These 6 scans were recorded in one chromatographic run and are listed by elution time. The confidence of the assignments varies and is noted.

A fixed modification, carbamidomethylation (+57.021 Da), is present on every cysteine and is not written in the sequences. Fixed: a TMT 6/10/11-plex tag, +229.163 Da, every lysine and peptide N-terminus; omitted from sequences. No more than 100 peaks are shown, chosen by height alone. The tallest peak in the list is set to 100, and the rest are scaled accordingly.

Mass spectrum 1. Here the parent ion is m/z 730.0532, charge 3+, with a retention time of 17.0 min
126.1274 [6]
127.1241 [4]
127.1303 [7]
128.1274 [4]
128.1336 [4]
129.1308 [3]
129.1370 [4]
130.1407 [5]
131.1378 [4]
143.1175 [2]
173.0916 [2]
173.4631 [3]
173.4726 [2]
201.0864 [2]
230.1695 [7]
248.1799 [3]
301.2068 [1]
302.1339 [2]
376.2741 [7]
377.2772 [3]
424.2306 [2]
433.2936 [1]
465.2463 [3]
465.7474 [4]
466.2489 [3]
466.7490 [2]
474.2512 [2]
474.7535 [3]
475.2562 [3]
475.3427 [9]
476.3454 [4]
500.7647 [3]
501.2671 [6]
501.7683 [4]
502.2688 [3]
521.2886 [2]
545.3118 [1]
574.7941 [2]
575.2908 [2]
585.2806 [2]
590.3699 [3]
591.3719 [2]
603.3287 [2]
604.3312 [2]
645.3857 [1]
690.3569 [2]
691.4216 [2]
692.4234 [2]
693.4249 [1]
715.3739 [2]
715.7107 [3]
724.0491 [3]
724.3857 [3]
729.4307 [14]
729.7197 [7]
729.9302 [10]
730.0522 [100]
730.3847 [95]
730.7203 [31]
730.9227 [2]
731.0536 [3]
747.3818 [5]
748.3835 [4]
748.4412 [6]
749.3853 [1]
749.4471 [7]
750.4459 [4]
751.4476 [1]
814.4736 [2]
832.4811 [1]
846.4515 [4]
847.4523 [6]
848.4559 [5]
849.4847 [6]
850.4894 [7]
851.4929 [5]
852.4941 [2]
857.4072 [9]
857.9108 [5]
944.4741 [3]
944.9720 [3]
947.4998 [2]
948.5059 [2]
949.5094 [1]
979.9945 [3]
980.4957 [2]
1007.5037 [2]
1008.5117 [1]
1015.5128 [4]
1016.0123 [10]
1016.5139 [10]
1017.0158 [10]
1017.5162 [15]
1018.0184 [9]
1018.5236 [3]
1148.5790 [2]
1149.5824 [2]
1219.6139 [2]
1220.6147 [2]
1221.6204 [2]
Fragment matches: -
Rank 1: no reliable match

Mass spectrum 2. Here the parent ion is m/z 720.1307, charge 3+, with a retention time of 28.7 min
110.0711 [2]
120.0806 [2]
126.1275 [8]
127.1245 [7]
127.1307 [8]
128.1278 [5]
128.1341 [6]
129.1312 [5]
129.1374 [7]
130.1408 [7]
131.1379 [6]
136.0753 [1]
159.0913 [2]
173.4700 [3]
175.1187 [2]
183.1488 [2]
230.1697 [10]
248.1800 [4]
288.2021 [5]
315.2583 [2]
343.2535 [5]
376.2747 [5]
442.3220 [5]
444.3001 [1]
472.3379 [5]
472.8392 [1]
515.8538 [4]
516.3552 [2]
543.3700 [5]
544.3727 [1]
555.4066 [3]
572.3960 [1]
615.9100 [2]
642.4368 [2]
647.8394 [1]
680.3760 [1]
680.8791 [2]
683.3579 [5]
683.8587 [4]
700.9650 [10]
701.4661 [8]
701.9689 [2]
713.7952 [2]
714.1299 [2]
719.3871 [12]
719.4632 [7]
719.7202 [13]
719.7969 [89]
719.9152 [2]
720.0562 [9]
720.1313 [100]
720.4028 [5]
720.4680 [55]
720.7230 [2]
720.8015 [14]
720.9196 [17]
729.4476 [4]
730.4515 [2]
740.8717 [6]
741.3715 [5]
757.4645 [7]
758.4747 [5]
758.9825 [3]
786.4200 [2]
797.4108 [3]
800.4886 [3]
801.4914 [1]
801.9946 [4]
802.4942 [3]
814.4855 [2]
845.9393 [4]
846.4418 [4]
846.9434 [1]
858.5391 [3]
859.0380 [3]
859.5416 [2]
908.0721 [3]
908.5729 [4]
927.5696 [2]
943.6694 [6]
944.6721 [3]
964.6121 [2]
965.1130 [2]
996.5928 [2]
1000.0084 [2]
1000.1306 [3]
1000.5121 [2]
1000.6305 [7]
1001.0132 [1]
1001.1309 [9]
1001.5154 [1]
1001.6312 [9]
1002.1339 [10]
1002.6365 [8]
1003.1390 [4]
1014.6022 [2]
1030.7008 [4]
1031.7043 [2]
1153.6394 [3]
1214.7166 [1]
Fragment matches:
126.1275	tag reporter
127.1245	tag reporter
127.1307	tag reporter
128.1278	tag reporter
128.1341	tag reporter
129.1312	tag reporter
129.1374	tag reporter
130.1408	tag reporter
131.1379	tag reporter
230.1697	cleaved tag
315.2583	a1
343.2535	b1
376.2747	y1
442.3220	b2
472.3379	y4²⁺
472.8392	y4²⁺+i
515.8538	y5²⁺
516.3552	y5²⁺+i
555.4066	b3
572.3960	y6²⁺
615.9100	y7²⁺
642.4368	b4
700.9650	y9²⁺
701.4661	y9²⁺+i
701.9689	y9²⁺+2i
713.7952	precursor-H2O³⁺
714.1299	precursor-H2O³⁺+i
719.7969	precursor³⁺
720.1313	precursor³⁺+i
720.4680	precursor³⁺+2i
720.8015	precursor³⁺+3i
757.4645	b5
758.4747	b5+i
801.9946	y11²⁺
802.4942	y11²⁺+i
814.4855	b6
858.5391	y12²⁺
859.0380	y12²⁺+i
859.5416	y12²⁺+2i
908.0721	y13²⁺
908.5729	y13²⁺+i
927.5696	b7
943.6694	y4
944.6721	y4+i
996.5928	b8-H2O
1014.6022	b8
1030.7008	y5
1031.7043	y5+i
1214.7166	b10
Rank 1: LVLSN[Deamidated]GLSISPLKK as its M+1 isotope
Reliability: 90%

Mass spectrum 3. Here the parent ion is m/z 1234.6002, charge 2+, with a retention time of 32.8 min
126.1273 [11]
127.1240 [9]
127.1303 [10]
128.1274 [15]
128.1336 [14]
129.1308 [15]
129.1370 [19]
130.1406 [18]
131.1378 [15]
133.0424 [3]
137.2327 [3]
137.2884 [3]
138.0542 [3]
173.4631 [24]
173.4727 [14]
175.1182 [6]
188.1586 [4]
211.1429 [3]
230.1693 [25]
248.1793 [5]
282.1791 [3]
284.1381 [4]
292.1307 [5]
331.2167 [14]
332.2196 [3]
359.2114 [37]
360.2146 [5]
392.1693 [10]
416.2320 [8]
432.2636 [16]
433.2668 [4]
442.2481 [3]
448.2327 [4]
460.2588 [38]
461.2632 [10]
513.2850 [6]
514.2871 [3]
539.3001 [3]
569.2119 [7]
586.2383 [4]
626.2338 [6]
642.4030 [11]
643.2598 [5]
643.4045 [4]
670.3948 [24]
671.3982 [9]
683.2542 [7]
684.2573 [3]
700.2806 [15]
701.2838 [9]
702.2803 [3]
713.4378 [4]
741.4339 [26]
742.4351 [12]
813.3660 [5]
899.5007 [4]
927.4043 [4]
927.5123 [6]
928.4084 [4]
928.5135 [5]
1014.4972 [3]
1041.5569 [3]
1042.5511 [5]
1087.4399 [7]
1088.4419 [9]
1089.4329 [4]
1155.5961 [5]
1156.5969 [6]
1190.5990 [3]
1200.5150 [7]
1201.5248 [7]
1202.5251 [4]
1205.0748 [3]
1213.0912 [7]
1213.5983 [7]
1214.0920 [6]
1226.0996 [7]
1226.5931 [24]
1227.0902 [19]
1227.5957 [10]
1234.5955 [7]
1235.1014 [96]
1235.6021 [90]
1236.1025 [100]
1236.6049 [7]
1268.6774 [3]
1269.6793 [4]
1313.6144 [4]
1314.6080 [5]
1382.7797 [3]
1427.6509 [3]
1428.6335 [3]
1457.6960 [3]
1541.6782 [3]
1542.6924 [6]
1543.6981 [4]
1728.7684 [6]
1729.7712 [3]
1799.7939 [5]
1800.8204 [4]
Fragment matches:
126.1273	tag reporter
127.1240	tag reporter
127.1303	tag reporter
128.1274	tag reporter
128.1336	tag reporter
129.1308	tag reporter
129.1370	tag reporter
130.1406	tag reporter
131.1378	tag reporter
133.0424	imm(C(cam))
175.1182	y1
211.1429	internal PI
230.1693	cleaved tag
282.1791	internal PIA
331.2167	a1
332.2196	a1+i
359.2114	b1
360.2146	b1+i
392.1693	y3
432.2636	a2
433.2668	a2+i
442.2481	b2-H2O
460.2588	b2
461.2632	b2+i
539.3001	b3-H2O
569.2119	y5-NH3
586.2383	y5
626.2338	y6-NH3
642.4030	a4
643.2598	y6
643.4045	a4+i
670.3948	b4
671.3982	b4+i
683.2542	y7-NH3
684.2573	y7-NH3+i
700.2806	y7
701.2838	y7+i
713.4378	a5
741.4339	b5
742.4351	b5+i
813.3660	y8
927.4043	y9
927.5123	b6
928.4084	y9+i
928.5135	b6+i
1041.5569	b7
1087.4399	y10
1088.4419	y10+i
1155.5961	b8
1156.5969	b8+i
1200.5150	y11
1201.5248	y11+i
1202.5251	y11+2i
1226.0996	precursor-NH3²⁺
1234.5955	precursor²⁺
1268.6774	b9
1269.6793	b9+i
1313.6144	y12
1314.6080	y12+i
1427.6509	y13
1541.6782	y14
Rank 1: ETPIAWNNLLCNIGGPN[Ammonia-loss]GCR
Reliability: 75%

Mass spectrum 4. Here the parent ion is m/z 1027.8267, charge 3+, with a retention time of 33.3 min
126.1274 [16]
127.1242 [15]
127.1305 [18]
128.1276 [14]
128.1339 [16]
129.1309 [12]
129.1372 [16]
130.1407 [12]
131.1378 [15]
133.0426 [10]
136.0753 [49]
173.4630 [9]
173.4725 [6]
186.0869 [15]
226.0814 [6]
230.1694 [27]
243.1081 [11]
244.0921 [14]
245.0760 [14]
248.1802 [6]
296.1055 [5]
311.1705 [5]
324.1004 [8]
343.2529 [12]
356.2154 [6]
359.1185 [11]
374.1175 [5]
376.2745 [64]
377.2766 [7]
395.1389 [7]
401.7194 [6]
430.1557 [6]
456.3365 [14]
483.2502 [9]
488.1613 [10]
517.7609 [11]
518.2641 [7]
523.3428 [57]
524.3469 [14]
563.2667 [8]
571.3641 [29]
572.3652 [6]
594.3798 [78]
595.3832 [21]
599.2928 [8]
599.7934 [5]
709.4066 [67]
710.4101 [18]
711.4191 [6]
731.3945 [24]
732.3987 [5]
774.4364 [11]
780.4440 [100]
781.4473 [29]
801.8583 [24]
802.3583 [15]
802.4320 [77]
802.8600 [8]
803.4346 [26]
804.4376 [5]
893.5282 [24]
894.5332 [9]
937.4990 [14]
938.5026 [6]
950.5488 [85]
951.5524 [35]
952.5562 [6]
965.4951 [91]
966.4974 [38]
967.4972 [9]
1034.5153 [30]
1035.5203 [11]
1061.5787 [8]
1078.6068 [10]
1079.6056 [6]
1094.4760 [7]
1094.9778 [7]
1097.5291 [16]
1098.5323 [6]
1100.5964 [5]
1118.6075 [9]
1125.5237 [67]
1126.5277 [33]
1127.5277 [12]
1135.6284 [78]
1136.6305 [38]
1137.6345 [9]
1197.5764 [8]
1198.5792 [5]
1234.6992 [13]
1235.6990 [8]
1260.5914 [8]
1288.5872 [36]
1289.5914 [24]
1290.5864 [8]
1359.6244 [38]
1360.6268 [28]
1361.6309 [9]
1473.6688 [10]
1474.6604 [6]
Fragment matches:
126.1274	tag reporter
127.1242	tag reporter
127.1305	tag reporter
128.1276	tag reporter
128.1339	tag reporter
129.1309	tag reporter
129.1372	tag reporter
130.1407	tag reporter
131.1378	tag reporter
133.0426	imm(C(cam))
136.0753	imm(Y)
186.0869	internal AN
226.0814	internal NE-H2O
230.1694	cleaved tag
243.1081	internal GQG
244.0921	internal NE
245.0760	internal ED
296.1055	internal YC-CO
324.1004	internal YC
343.2529	b1
359.1185	internal NED
374.1175	internal EDE
376.2745	y1
377.2766	y1+i
395.1389	internal CAY
430.1557	internal ANED
456.3365	b2
488.1613	internal NEDE
523.3428	y2
524.3469	y2+i
571.3641	b3
572.3652	b3+i
594.3798	y3
595.3832	y3+i
709.4066	y4
710.4101	y4+i
711.4191	y4+2i
731.3945	b4
732.3987	b4+i
774.4364	a5
780.4440	y5
781.4473	y5+i
802.4320	b5
803.4346	b5+i
804.4376	b5+2i
893.5282	y6
894.5332	y6+i
937.4990	a6
938.5026	a6+i
950.5488	y7
951.5524	y7+i
952.5562	y7+2i
965.4951	b6
966.4974	b6+i
967.4972	b6+2i
1061.5787	y8-NH3
1078.6068	y8
1079.6056	y8+i
1097.5291	a7
1098.5323	a7+i
1118.6075	y9-NH3
1125.5237	b7
1126.5277	b7+i
1127.5277	b7+2i
1135.6284	y9
1136.6305	y9+i
1137.6345	y9+2i
1234.6992	y10
1235.6990	y10+i
1260.5914	a8
1288.5872	b8
1289.5914	b8+i
1290.5864	b8+2i
1359.6244	b9
1360.6268	b9+i
1361.6309	b9+2i
1473.6688	b10
1474.6604	b10+i
Rank 1: LIDCAYCYANEDEVGQGLADAFK as its M+1 isotope
Reliability: 99%

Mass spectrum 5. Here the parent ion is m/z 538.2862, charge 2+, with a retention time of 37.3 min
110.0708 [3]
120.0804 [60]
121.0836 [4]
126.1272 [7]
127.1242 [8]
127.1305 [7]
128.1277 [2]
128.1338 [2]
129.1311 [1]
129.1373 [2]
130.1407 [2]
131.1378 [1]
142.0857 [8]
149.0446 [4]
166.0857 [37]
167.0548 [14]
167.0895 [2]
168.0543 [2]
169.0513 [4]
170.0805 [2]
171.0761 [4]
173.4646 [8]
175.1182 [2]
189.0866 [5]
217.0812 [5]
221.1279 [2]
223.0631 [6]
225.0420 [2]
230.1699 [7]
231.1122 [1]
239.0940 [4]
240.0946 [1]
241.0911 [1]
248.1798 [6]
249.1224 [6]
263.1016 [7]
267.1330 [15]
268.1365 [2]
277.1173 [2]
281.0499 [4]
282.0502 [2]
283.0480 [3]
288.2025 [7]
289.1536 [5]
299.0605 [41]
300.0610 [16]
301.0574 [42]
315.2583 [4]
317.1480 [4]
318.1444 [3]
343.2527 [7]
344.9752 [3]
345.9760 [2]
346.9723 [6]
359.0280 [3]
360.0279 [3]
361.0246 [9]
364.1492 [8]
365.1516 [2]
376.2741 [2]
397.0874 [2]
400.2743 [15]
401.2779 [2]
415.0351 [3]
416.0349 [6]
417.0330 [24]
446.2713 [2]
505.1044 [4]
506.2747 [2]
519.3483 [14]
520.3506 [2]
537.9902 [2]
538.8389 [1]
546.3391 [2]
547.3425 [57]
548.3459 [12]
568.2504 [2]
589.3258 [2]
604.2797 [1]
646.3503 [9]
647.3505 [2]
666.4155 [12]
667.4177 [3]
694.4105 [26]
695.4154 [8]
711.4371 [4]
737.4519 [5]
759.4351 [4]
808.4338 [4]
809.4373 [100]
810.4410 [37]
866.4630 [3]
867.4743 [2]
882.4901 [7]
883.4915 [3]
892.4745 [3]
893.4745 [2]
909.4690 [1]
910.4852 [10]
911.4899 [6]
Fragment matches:
120.0804	imm(F)
121.0836	imm(F)+i
126.1272	tag reporter
127.1242	tag reporter
127.1305	tag reporter
128.1277	tag reporter
128.1338	tag reporter
129.1311	tag reporter
129.1373	tag reporter
130.1407	tag reporter
131.1378	tag reporter
166.0857	y1
167.0895	y1+i
189.0866	internal DT-CO
217.0812	internal DT
230.1699	cleaved tag
249.1224	y2-H2O
263.1016	internal FD
267.1330	y2
268.1365	y2+i
315.2583	a1
343.2527	b1
364.1492	y3-H2O
365.1516	y3-H2O+i
400.2743	b2
401.2779	b2+i
519.3483	a3
520.3506	a3+i
547.3425	b3
548.3459	b3+i
666.4155	a4
667.4177	a4+i
694.4105	b4
695.4154	b4+i
809.4373	b5
810.4410	b5+i
882.4901	a6
883.4915	a6+i
892.4745	b6-H2O
893.4745	b6-H2O+i
910.4852	b6
911.4899	b6+i
Rank 1: LGFFDTF
Reliability: 98%

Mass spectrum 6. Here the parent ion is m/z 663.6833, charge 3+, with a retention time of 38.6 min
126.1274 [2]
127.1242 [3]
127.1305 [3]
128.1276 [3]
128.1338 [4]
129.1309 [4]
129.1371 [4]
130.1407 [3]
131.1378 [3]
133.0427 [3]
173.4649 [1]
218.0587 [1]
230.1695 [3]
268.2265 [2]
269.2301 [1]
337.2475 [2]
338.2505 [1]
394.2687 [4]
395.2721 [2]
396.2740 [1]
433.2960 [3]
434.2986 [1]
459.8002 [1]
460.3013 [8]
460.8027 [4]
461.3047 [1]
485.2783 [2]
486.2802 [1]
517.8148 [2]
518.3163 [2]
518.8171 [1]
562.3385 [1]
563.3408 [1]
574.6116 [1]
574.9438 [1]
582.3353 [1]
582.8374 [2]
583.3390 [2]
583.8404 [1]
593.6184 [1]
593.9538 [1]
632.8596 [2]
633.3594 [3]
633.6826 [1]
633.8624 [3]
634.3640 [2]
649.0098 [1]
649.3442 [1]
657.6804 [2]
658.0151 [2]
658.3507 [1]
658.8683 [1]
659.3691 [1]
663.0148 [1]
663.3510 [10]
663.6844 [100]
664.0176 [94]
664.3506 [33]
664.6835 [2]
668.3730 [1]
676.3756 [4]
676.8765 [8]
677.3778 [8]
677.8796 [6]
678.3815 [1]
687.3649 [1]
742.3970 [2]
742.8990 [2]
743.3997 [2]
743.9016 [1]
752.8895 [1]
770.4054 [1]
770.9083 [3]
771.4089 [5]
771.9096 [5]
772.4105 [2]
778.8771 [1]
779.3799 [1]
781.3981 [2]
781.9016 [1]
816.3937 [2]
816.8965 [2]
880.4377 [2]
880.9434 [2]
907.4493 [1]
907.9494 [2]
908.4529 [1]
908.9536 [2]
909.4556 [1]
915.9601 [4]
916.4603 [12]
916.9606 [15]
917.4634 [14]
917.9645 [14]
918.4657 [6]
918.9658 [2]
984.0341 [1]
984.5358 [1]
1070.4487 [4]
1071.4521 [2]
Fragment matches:
126.1274	tag reporter
127.1242	tag reporter
127.1305	tag reporter
128.1276	tag reporter
128.1338	tag reporter
129.1309	tag reporter
129.1371	tag reporter
130.1407	tag reporter
131.1378	tag reporter
133.0427	imm(C(cam))
230.1695	cleaved tag
433.2960	y2
434.2986	y2+i
460.3013	y4²⁺
460.8027	y4²⁺+i
461.3047	y4²⁺+2i
517.8148	y5²⁺
518.3163	y5²⁺+i
518.8171	y5²⁺+2i
562.3385	y3
563.3408	y3+i
582.3353	y6²⁺
582.8374	y6²⁺+i
583.3390	y6²⁺+2i
583.8404	y6²⁺+3i
632.8596	y7²⁺
633.3594	y7²⁺+i
633.8624	y7²⁺+2i
634.3640	y7²⁺+3i
676.3756	y8²⁺
676.8765	y8²⁺+i
677.3778	y8²⁺+2i
677.8796	y8²⁺+3i
770.4054	y10²⁺
770.9083	y10²⁺+i
771.4089	y10²⁺+2i
771.9096	y10²⁺+3i
Rank 1: GCGMSTEDKEGK as its M+3 isotope
Reliability: 99%

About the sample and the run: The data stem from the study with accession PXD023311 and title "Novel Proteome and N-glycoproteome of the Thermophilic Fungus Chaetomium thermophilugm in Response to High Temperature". Organism(s): Thermochaetoides thermophila. Experimental condition: strain: CGMCC 3.17990; material: mycelium; medium: CCM medium; time: 3 days growth; temperature: 30, 50 and 55 °C mixed in one TMT set; fraction: 12. The protein sample was treated with trypsin for digestion. Run on Q Exactive Plus, fragmented with HCD.